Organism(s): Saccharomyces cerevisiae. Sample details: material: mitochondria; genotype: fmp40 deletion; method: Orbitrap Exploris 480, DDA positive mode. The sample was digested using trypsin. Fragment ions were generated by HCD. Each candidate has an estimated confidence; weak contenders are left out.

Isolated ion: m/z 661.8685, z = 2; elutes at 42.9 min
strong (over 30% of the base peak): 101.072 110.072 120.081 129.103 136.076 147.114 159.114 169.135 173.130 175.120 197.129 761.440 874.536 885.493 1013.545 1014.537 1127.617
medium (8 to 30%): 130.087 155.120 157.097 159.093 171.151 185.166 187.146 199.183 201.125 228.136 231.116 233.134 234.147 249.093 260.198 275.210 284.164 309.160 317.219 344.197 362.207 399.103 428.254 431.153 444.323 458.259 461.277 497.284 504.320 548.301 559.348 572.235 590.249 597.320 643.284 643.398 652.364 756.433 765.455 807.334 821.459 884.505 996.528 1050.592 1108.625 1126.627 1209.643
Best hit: LSTM[+15.9949]LTTN[+0.9840]AILK (0.98)
Mods: oxidation on M4 and deamidation on N8 | Precursor error: +4.6 ppm | Explained intensity: 25% | Backbone bonds with an ion: 8 of 11 | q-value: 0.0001 | Taxon: Saccharomyces cerevisiae | Residues whose order the peaks leave open: T3-M4, A9-I10
Ions assigned: 129.10 y1-H2O | 761.44 y7 | 147.11 y1 | 874.54 y8 | 173.13 a2 | 130.09 y1-NH3 | 260.20 y2 | 284.16 b3-H2O | 201.13 b2 | 444.32 y4 | 559.35 y5 | 1209.64 y11